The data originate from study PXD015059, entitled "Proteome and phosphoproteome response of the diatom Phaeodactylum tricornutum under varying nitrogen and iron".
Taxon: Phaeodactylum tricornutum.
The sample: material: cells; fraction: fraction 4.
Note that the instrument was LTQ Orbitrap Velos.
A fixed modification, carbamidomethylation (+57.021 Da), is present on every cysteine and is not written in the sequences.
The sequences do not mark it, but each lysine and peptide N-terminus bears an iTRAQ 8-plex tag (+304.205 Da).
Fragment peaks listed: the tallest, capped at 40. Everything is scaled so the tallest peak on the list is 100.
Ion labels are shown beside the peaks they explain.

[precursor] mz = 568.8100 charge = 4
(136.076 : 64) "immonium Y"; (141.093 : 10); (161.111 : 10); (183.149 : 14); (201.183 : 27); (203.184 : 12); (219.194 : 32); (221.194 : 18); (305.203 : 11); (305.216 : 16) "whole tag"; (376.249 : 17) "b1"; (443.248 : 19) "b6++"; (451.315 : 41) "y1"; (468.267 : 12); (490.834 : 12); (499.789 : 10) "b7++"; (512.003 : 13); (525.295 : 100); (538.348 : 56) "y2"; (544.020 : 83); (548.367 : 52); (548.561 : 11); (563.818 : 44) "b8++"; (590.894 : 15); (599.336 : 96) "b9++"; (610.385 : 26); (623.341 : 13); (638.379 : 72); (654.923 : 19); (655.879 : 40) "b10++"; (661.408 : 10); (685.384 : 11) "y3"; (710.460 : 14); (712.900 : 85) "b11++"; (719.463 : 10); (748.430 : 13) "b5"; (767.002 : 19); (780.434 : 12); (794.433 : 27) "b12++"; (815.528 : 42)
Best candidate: APGFAHLQALNYM[Oxidation]SK 99%
Intensity explained: 45%
Cleavages seen: 11 of 14
Neutral mass: 2271.211 Da